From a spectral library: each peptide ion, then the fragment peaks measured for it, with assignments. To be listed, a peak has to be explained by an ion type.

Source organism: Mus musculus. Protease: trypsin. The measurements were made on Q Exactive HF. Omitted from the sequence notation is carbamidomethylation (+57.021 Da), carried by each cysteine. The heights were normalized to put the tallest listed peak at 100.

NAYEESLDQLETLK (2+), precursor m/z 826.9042
129.102	8	y1-H2O
130.086	8	y1-NH3
136.076	100	imm. Y
147.113	16	y1
158.092	53	a2
186.087	38	b2
207.113	8	int. AY-CO
235.108	5	int. AY
241.082	4	int. EE-H2O
243.133	2	int. LE
259.092	4	int. EE
260.197	7	y2
265.118	21	int. YE-CO
293.114	27	int. YE
326.171	2	int. LET-H2O
331.140	9	b3-H2O
332.123	13	b3-NH3
344.181	5	int. LET
349.150	51	b3
357.177	7	int. LDQ
361.244	25	y3
422.155	9	int. YEE
445.194	4	int. ESLD
472.279	10	y4-H2O
478.192	4	b4
486.223	4	int. DQLE
490.287	26	y4
603.372	18	y5
713.417	7	y6-H2O
714.409	14	y6-NH3
731.435	16	y6
829.434	2	y7-NH3
846.459	42	y7
959.540	22	y8
1046.570	49	y9
1157.613	10	y10-H2O
1158.600	3	y10-NH3
1175.622	34	y10
1286.646	8	y11-H2O
1304.661	21	y11
Posterior probability: 0.99

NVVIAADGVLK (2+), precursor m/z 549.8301
84.081	4	imm. K-NH3
86.097	33	imm. L/I
87.056	4	a1
88.040	6	imm. D
129.102	11	y1-H2O
130.086	3	y1-NH3
147.113	9	y1
157.097	3	int. GV
157.133	6	int. IA-CO
185.129	10	int. IA
185.165	10	int. VI-CO
186.124	100	a2
213.160	6	int. VI
214.119	45	b2
242.186	2	y2-H2O
244.092	5	int. ADG
260.197	12	y2
270.182	3	int. GVL
272.125	5	int. DGV
295.176	2	b3-H2O
296.162	3	b3-NH3
313.187	20	b3
315.130	5	int. AADG
343.161	6	int. ADGV
371.193	3	int. IAAD
416.286	19	y4
531.312	8	y5
602.355	9	y6
673.390	26	y7
786.474	17	y8
885.537	19	y9
Posterior probability: 0.99